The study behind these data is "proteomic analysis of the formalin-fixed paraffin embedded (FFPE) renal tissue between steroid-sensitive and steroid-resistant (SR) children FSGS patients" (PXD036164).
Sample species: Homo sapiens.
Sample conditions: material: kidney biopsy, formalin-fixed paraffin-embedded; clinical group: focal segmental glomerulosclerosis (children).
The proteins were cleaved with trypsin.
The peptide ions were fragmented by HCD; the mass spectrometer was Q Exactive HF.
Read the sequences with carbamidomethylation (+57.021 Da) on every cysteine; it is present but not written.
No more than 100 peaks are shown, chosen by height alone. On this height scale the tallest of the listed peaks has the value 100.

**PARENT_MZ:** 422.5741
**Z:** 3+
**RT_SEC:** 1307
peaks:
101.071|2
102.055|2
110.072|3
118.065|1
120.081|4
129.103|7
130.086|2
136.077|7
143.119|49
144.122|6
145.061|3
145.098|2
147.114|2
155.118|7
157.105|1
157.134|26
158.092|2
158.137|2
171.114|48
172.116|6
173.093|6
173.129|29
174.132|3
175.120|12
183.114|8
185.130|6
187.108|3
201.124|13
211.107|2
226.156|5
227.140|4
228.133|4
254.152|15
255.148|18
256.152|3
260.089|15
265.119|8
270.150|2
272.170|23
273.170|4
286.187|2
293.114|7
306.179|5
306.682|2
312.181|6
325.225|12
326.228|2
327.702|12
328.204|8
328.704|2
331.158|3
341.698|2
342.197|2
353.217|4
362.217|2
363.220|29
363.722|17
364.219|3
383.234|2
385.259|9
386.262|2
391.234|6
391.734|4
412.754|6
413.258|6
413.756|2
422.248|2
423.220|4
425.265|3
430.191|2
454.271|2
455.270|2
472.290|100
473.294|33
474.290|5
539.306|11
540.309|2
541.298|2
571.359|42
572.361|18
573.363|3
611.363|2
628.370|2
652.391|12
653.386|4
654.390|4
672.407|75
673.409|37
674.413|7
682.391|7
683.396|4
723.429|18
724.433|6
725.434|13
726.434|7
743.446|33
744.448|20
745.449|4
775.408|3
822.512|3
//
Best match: ALSGDVALNIHR - almost certain
Elemental formula: C54H92N18O17 | Calculated monoisotopic mass: 1264.6888 Da | Precursor mass error: +9.2 ppm | Explained intensity: 13% | Cleavages seen: 8 of 11 | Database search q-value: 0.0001 | Source protein: Peroxisomal acyl-coenzyme A oxidase 2 (ACOX2, Q99424) | Protein positions: 109-120 | Measured neutral mass: 1264.700 Da | Order not fixed by the main ion series: A1-L2, S3-D5
Peak assignments:
175.12,y1
312.18,y2
425.27,y3
539.31,y4
652.39,y5
723.43,y6
362.22,y6++
822.51,y7
541.30,y10++
185.13,b2
158.09,y1-NH3
254.15,b3-H2O
157.13,a2
110.07,imm. H
158.14,a2 M+1
540.31,y4 M+1
724.43,y6 M+1
Another precursor seems to contribute: VATVSLPR/2 at m/z 421.76, with b2 171.11, y3 385.26, y4 472.29, y5 571.36, y6 672.41, y7 743.45